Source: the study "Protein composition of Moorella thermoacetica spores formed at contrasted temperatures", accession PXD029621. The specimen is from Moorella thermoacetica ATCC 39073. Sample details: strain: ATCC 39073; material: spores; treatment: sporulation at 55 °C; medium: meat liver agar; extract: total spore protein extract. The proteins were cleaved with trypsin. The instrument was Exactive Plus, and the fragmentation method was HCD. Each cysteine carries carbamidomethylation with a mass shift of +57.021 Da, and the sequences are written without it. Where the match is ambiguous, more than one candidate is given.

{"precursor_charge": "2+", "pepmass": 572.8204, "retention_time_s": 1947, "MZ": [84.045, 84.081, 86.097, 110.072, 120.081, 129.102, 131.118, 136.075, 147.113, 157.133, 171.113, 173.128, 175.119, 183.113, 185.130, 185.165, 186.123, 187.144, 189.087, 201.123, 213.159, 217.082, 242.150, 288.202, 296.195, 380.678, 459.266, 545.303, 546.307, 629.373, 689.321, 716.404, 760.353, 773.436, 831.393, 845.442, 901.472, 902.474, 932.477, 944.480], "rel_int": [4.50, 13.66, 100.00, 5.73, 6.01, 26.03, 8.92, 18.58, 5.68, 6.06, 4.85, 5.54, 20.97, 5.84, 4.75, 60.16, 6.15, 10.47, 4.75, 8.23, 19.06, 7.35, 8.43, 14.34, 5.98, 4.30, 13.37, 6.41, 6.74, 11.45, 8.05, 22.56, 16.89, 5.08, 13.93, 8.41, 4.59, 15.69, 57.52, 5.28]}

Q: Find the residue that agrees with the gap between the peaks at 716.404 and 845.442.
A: Measured gap 129.038 versus residue mass 129.043: a match to glutamate (E).

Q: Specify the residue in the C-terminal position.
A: It is arginine (R).

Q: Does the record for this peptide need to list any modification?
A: Nope.

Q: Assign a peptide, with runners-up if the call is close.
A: LVSESGIGAGVR
Est. probability: 99%

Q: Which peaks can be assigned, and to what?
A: 84.045 E-H2O immonium | 86.097 L/I immonium | 171.113 int. GI | 175.119 y(1) | 185.165 a(2) | 189.087 int. SE-CO | 213.159 b(2) | 217.082 int. SE | 242.150 int. IGA | 459.266 y(5) | 629.373 y(7) | 716.404 y(8) | 845.442 y(9) | 932.477 y(10)

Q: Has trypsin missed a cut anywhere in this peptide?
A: None were missed.

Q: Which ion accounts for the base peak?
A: The peak at m/z 86.097 belongs to L/I immonium, i.e. the immonium ion of leucine or isoleucine.